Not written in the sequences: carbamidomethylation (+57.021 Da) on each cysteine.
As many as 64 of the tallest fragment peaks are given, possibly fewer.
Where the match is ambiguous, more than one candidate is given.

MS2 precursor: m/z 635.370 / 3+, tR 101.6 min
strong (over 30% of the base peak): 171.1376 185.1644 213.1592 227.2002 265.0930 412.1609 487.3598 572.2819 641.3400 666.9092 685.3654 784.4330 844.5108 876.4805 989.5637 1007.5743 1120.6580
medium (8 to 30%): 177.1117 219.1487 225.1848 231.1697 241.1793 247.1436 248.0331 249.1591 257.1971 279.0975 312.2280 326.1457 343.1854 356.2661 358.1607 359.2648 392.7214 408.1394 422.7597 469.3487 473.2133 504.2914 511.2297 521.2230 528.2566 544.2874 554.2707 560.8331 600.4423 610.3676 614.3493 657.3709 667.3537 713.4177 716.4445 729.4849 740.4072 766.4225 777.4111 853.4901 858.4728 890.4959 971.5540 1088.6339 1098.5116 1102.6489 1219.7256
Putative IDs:
#1 GT(-h2o)GGAFVLVLYDEIKKVL [85%]
Modifications: dehydration on T2; Elemental formula: C91H146N20O24; Theoretical neutral mass: 1903.0819 Da; Explained intensity: 60%; Organism: Drosophila melanogaster; Residues the ladder does not order: G1-A5, V17-L18
Assigned peaks:
  685.3654 b8
  572.2819 b7
  784.4330 b9
  1007.5743 y8
  989.5637 y8-18
  213.1592 y2-18
  666.9092 y11(2+)
  1120.6580 y9
  844.5108 y7
  487.3598 y4
  504.2914 y8(2+)
  610.3676 y10(2+)
  408.1394 int(YDE)
  560.8331 y9(2+)
  667.3537 b8-18
  473.2133 b6
  521.2230 int(LYDE)
  359.2648 y3
  716.4445 y12(2+)
  257.1971 int(KK)
  1219.7256 y10
  766.4225 b9-18
  247.1436 int(FV)
  729.4849 y6
  219.1487 int(FV-28)
  1102.6489 y9-18
  554.2707 b7-18
  657.3709 a8
  600.4423 y5
  231.1697 y2
  326.1457 b5
  279.0975 int(YD)
  469.3487 y4-18
  312.2280 int(VLV)
  358.1607 int(DEI)
  544.2874 a7
  356.2661 int(KKV)
  422.7597 y7(2+)

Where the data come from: The biological material was derived from Drosophila melanogaster. Protein cleavage by trypsin. Acquired on Orbitrap Eclipse with HCD.